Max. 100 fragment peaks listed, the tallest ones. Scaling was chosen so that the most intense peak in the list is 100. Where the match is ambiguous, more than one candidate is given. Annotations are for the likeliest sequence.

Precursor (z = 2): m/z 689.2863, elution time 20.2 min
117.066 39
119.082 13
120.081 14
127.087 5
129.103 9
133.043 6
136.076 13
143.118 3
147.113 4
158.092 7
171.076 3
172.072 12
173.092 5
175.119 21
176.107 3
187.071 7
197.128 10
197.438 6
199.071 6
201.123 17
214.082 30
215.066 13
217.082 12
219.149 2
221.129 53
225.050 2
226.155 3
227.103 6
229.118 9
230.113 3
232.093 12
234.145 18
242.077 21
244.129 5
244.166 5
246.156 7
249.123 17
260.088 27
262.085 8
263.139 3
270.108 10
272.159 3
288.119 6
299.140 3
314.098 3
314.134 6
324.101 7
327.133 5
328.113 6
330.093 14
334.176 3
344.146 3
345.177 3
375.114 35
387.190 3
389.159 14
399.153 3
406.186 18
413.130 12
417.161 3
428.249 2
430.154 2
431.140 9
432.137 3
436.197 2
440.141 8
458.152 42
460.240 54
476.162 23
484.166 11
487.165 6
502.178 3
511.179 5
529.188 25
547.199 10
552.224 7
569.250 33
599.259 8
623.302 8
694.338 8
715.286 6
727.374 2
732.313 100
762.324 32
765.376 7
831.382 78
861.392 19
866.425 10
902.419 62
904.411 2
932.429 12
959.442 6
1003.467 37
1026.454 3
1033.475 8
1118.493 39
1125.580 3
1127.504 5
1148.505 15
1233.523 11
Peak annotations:
y1 +R: 175.119
y2 +A: 246.156
y3 +C[Carbamidomethyl]: 406.186
y4 +Y: 569.250
y5 +Y: 732.313
y6 +V: 831.382
y7 +A: 902.419
y8 +T: 1003.467
y9 +D: 1118.493
y10 +D: 1233.523
b2 +[Carbamidomethyl]-SD: 260.088
b3 +D: 375.114
b4 +T: 476.162
b5 +A: 547.199
y1-NH3: 158.092
y3-NH3: 389.159
y4-NH3: 552.224
y5-NH3: 715.286
b2-H2O: 242.077
b4-H2O: 458.152
b5-H2O: 529.188
a1: 117.066
a2: 232.093
internal TA: 173.092
internal DT-H2O: 199.071
internal DT: 217.082
internal VY: 263.139
internal DTA-H2O: 270.108
internal TAV: 272.159
internal DTA: 288.119
internal YY-CO: 299.140
internal YC[Carbamidomethyl]: 324.101
internal YY: 327.133
internal AVY: 334.176
internal DTAV: 387.190
internal YYC[Carbamidomethyl]: 487.165
imm(C(cam)): 133.043
imm(Y): 136.076
Possible identities:
- [Carbamidomethyl]-SDDTAVYYC[Carbamidomethyl]AR, 90%
Modified residues: carbamidomethylation on the N-terminus and carbamidomethylation on C9
Precursor error: -6.3 ppm
Measured neutral mass: 1376.558 Da

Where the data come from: The sample was taken from Homo sapiens. The sample: material: sputum. Proteolysis was carried out with trypsin. The spectra were recorded on Q Exactive HF.